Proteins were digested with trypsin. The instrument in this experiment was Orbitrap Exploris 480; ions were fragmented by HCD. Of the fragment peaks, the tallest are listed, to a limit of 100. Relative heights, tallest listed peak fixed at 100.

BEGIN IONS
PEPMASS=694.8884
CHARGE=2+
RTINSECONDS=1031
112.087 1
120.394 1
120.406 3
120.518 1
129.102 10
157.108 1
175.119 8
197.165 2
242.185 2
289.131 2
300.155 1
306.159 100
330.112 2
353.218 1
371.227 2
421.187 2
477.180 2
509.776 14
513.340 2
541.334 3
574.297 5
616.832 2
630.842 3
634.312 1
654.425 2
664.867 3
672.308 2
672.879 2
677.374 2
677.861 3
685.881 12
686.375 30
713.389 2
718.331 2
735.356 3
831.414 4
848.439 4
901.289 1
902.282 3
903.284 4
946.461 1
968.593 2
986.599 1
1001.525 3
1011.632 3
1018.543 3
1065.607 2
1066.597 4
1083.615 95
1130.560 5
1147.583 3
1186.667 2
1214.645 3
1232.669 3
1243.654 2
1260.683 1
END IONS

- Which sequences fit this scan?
  KLEGIITGRDMR (very high, 99%)

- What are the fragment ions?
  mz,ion
112.087,Imm-R-NH3
157.108,y1-H2O
175.119,y1
242.185,b2
289.131,y2-NH3
300.155,LEG internal
306.159,y2
353.218,b3-H2O
371.227,b3
421.187,y3
509.776,y9(2+)
513.340,a5
541.334,b5
574.297,y10(2+)
630.842,y11(2+)
634.312,y5
654.425,b6
685.881,p-H2O(2+)
686.375,p-NH3(2+)
718.331,y6-NH3
735.356,y6
831.414,y7-NH3
848.439,y7
968.593,b9
1001.525,y9-NH3
1018.543,y9
1065.607,b10-H2O
1066.597,b10-NH3
1083.615,b10
1130.560,y10-NH3
1147.583,y10
1186.667,a11
1214.645,b11
1243.654,y11-NH3
1260.683,y11

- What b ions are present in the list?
  b2, b3, b5, b6, b9, b10 and b11.

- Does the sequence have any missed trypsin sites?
  Number missed: 2, directly after K1 and R9.

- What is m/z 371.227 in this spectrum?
  The ion b3 gives the peak at m/z 371.227; it corresponds to the first 3 residues (KLE), charge 1+.